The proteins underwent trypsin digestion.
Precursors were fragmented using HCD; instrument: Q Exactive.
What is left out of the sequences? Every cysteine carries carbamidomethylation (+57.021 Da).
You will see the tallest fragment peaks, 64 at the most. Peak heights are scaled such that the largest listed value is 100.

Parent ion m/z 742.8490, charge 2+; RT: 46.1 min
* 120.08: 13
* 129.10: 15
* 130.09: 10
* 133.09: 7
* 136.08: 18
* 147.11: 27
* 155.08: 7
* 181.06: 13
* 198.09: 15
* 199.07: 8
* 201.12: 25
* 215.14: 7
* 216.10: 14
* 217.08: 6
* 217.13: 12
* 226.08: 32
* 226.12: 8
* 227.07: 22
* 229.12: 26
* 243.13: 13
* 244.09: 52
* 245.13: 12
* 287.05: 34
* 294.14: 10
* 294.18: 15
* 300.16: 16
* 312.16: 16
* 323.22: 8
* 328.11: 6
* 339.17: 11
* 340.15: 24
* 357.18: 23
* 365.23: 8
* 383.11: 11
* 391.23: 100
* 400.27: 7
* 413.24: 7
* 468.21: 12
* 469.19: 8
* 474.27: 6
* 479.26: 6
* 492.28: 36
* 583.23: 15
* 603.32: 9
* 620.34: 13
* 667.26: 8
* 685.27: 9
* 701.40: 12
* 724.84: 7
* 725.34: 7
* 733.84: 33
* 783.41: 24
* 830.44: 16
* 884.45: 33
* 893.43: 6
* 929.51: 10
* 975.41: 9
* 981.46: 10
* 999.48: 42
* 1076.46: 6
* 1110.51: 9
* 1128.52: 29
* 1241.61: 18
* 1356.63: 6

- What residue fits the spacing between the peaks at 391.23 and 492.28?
  The spacing of 101.05 matches threonine (T), whose residue mass is 101.05.

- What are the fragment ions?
  y1 at 147.11; y2 at 294.18; y3 at 391.23; y4 at 492.28; y5 at 620.34; y6 at 783.41; y7 at 884.45; y8 at 999.48; y9 at 1128.52; y10 at 1241.61; y11 at 1356.63; b2 at 244.09; b3 at 357.18; y1-18 at 129.10; y1-17 at 130.09; y4-18 at 474.27; y5-17 at 603.32; y8-18 at 981.46; y9-18 at 1110.51; b2-18 at 226.08; b2-17 at 227.07; b3-18 at 339.17; b3-17 at 340.15; b4-18 at 468.21; b4-17 at 469.19; b5-18 at 583.23; b6-17 at 685.27; b8-18 at 975.41; b9-18 at 1076.46; a2 at 216.10; p-18^2 at 733.84; internal DT-18 at 199.07; internal DL-28 at 201.12; internal LE-28 at 215.14; internal DT at 217.08; internal PF-28 at 217.13; internal DL at 229.12; internal LE at 243.13; internal PF at 245.13; Imm-F at 120.08; Imm-Y at 136.08

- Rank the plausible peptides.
    QDLEDTYQTPFK [secure, 99%]

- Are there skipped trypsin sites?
  No, none.

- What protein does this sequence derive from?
  Probable beta-D-xylosidase 5 (BXL5, Q9LJN4, Arabidopsis thaliana), residues 233 to 244; number of other genes with the same peptide: 2.

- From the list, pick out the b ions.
  b2 and b3.

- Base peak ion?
  m/z 391.23 represents y3, namely the last 3 residues (PFK), charge 1+.